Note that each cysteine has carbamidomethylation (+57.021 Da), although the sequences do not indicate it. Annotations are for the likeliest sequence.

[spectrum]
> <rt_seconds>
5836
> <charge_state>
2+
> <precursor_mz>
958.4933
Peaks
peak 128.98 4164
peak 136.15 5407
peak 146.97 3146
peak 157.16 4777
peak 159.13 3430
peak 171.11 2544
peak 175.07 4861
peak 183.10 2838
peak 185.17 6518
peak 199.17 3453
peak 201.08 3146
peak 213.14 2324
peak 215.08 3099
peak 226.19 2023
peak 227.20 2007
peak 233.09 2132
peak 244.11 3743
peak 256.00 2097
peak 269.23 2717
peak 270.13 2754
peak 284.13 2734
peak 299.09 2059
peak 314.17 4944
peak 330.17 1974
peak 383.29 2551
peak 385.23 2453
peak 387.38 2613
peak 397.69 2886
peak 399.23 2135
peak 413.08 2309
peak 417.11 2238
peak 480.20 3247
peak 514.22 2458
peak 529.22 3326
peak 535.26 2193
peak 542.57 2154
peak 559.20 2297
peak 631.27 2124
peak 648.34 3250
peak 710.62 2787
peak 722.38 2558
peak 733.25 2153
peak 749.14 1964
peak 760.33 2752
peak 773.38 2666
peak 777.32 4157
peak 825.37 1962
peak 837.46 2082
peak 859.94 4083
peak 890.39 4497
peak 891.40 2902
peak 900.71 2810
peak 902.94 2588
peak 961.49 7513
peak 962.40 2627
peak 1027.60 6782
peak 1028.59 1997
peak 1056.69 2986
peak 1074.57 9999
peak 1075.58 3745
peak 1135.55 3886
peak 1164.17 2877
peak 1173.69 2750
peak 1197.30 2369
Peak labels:
mz,ion
157.16,a2 or y1-H2O
175.07,y1
185.17,b2
314.17,b3
385.23,b4
417.11,y3-NH3
514.22,b5
535.26,y4
631.27,y5-NH3
648.34,y5
760.33,y6-NH3
777.32,y6
825.37,b8-NH3
890.39,y7
891.40,y7 iso1
961.49,y8
962.40,y8 iso1
1074.57,y9
1075.58,y9 iso1
1173.69,y10
Sequence: LAEAENDVLALELTQMR (confident, 99%)
Mods: none
Elemental formula: C81H138N22O29S
Theoretical neutral mass: 1914.9721 Da
Share of listed intensity explained: 38%
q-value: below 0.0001
From protein: Acyl-CoA dehydrogenase (MSMEI_6339, I7FN87)
Residues: 281-297
Organism: Mycolicibacterium smegmatis
Precursor neutral mass: 1914.972 Da
Order not fixed by the main ion series: L1-A2, N6-D7, T14-M16

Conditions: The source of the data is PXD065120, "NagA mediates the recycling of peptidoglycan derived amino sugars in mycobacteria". Species: Mycolicibacterium smegmatis. Recorded for this sample: material: whole cells; medium: Middlebrook 7H9; time: mid-exponential phase (OD600 0.8); genotype: nagA deletion mutant. Enzyme used for proteolysis: trypsin. Data were collected on Orbitrap Fusion. Fragment tolerance: 0.5 m/z.